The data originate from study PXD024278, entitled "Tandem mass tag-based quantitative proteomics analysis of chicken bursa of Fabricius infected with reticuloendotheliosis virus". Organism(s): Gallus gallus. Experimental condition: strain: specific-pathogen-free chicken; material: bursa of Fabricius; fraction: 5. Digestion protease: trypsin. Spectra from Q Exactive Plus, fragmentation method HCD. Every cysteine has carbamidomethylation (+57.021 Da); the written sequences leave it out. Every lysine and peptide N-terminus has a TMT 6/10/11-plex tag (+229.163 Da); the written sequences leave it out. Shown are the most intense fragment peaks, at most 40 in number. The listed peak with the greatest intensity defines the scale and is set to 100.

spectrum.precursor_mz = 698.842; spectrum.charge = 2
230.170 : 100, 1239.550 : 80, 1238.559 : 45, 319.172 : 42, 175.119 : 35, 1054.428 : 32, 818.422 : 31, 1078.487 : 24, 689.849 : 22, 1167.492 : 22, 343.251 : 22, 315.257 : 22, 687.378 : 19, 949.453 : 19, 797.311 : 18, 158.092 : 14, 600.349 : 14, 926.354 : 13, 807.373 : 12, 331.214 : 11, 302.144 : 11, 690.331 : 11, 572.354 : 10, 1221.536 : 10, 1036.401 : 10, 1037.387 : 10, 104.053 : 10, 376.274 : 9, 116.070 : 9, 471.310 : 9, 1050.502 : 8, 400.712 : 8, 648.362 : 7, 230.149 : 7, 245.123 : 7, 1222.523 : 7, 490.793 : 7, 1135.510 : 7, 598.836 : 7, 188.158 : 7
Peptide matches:
1) LQESMMEGSR - 0.99
Modifications: only the fixed ones; Elemental formula: C53[13C]4H98N15[15N]O20S2; Calculated monoisotopic mass: 1395.6689 Da; Backbone bonds with an ion: 9 of 9; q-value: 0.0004
Assignments: [(104.053, "M immonium"), (158.092, "y1-NH3"), (175.119, "y1"), (230.170, "whole tag"), (245.123, "y2-NH3"), (302.144, "y3-NH3"), (315.257, "a1"), (319.172, "y3"), (343.251, "b1"), (471.310, "b2"), (572.354, "a3"), (600.349, "b3"), (687.378, "b4"), (689.849, "precursor-H2O^2"), (690.331, "precursor-NH3^2"), (797.311, "y7"), (818.422, "b5"), (926.354, "y8"), (949.453, "b6"), (1036.401, "y9-H2O"), (1037.387, "y9-NH3"), (1050.502, "a7"), (1054.428, "y9"), (1078.487, "b7"), (1135.510, "b8")]